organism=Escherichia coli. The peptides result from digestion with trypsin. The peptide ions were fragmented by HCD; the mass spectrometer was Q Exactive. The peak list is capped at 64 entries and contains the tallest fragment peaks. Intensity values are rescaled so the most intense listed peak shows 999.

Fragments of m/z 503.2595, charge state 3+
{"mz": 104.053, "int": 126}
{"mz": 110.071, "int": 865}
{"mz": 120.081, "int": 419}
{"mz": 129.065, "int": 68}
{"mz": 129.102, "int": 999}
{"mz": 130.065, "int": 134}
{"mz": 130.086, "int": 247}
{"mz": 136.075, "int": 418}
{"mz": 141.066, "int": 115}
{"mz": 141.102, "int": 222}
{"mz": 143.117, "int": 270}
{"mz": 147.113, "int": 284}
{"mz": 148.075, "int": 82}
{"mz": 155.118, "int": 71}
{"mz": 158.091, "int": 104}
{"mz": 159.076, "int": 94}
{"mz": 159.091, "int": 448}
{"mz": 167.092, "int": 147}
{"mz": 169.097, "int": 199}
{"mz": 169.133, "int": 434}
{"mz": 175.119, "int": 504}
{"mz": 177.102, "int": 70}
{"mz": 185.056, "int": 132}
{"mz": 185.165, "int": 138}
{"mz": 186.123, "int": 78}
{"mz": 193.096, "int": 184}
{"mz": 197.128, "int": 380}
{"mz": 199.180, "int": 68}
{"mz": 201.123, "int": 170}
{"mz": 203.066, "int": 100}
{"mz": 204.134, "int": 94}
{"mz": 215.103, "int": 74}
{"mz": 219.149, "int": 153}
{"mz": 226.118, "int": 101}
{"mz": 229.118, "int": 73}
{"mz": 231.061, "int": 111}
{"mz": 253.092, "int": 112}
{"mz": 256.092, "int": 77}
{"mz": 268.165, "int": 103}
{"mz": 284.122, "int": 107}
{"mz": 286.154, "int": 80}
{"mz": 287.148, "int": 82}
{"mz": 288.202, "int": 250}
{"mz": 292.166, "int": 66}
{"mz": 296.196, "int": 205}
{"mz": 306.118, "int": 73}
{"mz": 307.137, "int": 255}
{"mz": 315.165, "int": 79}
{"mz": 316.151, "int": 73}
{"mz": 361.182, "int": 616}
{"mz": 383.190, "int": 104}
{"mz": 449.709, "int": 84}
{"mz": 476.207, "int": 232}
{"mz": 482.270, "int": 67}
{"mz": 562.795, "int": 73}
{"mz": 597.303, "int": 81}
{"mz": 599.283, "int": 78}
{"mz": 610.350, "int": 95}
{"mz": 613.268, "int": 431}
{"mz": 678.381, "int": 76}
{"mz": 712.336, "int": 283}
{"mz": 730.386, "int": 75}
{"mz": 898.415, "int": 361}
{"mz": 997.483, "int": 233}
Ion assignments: y1 +R (175.119) | y3 +GE (361.182) | y4 +D (476.207) | y5 +H (613.268) | y5^2 (307.137) | y6 +V (712.336) | y7 +W (898.415) | y7^2 (449.709) | y8 +V (997.483) | y10^2 +PV (597.303) | b3 +KDA (315.165) | b6 +PVV (610.350) | y1-NH3 (158.091) | b2-H2O (226.118) | internal APV (268.165) | internal DAP (284.122) | internal PVV (296.196) | internal DAPV (383.190) | immonium H (110.071) | immonium W (159.091)
Assignment: KDAPVVWVHDGER
Confidence: secure
Elemental formula: C67H102N20O20; Precursor error: -0.8 ppm; Share of listed intensity explained: 42%; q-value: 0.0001; From protein: Molybdenum cofactor guanylyltransferase (mobA, P58221)